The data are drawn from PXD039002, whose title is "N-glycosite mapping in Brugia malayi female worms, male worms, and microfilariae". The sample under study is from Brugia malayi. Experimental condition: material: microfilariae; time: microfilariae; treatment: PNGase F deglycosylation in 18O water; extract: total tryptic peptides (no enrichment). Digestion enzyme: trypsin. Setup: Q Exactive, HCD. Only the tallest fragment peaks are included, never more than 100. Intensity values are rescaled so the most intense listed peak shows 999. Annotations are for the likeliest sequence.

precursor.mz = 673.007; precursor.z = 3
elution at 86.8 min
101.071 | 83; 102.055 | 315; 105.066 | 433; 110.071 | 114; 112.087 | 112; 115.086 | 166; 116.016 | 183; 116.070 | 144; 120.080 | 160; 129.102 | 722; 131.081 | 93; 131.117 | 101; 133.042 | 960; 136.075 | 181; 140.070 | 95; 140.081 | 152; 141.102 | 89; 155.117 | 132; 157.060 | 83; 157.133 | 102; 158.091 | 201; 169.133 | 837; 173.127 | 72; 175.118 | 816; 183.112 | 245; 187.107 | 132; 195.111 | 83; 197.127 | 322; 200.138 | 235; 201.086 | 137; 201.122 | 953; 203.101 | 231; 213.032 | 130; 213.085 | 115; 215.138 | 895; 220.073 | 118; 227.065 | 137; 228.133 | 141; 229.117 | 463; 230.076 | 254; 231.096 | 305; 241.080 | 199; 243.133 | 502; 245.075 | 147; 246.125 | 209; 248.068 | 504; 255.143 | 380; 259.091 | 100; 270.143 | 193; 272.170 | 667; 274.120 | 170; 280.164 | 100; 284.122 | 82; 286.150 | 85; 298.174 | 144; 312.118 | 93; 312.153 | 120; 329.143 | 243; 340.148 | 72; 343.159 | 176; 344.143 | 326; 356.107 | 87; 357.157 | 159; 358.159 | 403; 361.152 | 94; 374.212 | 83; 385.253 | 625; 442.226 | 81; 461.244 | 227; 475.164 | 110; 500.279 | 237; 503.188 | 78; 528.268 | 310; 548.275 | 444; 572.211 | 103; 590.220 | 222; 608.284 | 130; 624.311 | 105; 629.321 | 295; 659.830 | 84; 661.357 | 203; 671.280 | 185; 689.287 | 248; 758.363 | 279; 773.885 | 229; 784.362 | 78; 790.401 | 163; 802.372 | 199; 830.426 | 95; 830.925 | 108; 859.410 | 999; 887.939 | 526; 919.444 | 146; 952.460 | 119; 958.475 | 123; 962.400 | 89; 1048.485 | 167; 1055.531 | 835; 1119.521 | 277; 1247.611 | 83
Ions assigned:
m/z 215.138: a2
m/z 175.118: y1
m/z 887.939: y16++
m/z 243.133: b2
m/z 548.275: y5
m/z 358.159: b3
m/z 344.143: int. DID
m/z 102.055: imm E
m/z 1119.521: y10
m/z 773.885: y14++
m/z 461.244: y4
m/z 661.357: y6
m/z 158.091: y1-NH3
m/z 1048.485: y9
m/z 790.401: y7
m/z 919.444: y8
m/z 952.460: y17++
m/z 112.087: imm R-NH3
m/z 830.925: y15++ isotope
m/z 624.311: y11++
m/z 830.426: y15++
m/z 286.150: y2-NH3
m/z 659.830: y12++
m/z 1247.611: y11
m/z 374.212: y3
m/z 101.071: imm Q
m/z 340.148: b3-H2O
Peptide candidates:
#1 LEDIDLAKAEEELSSAQR | very high
Formula: C84H141N23O34
Matched intensity: 28%
Cleavages seen: 15 of 17
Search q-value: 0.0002
From protein: Bm13903 (Bm13903, A0A0H5SA45)
Protein positions: 182-199
Protein's organism: Brugia malayi
Observed mass: 2015.999 Da
Residues whose order the peaks leave open: D5-L6, A16-Q17
Likely also present: SC[Carbamidomethyl]INDVLC[Carbamidomethyl]PVTEEDIPR, 3+, precursor 672.98. Ions: b2 248.068, y2 272.170, b3 361.152, y3 385.253, y4 500.279, b5 590.220, y5 629.321, b6 689.287, y6 758.363, b7 802.372, y7 859.410, y8 958.475, b8 962.400, y9 1055.531